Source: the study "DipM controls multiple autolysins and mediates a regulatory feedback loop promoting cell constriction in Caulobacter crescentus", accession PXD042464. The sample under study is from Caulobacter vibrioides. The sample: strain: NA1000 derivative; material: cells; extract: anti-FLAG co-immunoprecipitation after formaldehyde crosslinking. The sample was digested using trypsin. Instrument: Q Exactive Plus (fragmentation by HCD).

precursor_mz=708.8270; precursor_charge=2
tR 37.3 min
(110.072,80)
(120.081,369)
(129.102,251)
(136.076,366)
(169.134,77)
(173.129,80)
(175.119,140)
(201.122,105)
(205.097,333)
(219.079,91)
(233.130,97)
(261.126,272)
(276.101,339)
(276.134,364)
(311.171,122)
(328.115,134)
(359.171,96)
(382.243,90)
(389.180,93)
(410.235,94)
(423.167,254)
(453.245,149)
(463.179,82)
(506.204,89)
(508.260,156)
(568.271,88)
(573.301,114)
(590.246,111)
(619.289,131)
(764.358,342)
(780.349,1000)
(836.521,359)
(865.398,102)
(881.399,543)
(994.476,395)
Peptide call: unknown
Neutral mass: 1415.639 Da